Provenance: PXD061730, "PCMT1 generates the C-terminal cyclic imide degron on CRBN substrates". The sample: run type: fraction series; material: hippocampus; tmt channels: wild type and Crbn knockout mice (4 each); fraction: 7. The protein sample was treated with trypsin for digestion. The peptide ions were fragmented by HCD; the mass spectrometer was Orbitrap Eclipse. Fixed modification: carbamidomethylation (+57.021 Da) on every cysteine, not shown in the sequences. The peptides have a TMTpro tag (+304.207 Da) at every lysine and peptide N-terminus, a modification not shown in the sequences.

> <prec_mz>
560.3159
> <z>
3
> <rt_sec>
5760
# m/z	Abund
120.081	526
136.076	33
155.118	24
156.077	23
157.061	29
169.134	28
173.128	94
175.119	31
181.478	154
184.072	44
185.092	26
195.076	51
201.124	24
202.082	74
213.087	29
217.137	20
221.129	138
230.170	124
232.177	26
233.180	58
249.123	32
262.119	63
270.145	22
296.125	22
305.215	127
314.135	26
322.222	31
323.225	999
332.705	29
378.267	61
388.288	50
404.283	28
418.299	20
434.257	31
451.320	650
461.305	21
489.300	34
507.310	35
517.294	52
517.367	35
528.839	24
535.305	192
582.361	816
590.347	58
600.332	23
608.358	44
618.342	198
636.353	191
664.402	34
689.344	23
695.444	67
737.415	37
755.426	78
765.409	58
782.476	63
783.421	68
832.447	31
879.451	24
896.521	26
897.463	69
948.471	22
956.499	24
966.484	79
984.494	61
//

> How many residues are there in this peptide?
The peptide is 9 residues long.

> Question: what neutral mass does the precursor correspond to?
In daltons, 1677.926, from (m/z − 1.00728) × 3.

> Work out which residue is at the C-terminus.
Lysine (K).

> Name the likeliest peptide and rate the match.
* ETTFNSIMK (0.99)

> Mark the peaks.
{"F immonium": 120.08, "int SI-CO": 173.13, "int NS-H2O": 184.07, "int SI": 201.12, "int NS": 202.08, "int TF-CO": 221.13, "int TF": 249.12, "int FN": 262.12, "whole tag": 305.22, "b1": 434.26, "y1": 451.32, "a2": 507.31, "b2-H2O": 517.29, "b2": 535.31, "y2": 582.36, "a3": 608.36, "b3-H2O": 618.34, "b3": 636.35, "y3": 695.44, "a4": 755.43, "b4-H2O": 765.41, "y4": 782.48, "b4": 783.42, "b5-H2O": 879.45, "y5": 896.52, "b5": 897.46, "a6": 956.50, "b6-H2O": 966.48, "b6": 984.49}

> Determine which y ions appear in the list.
y1, y2, y3, y4 and y5.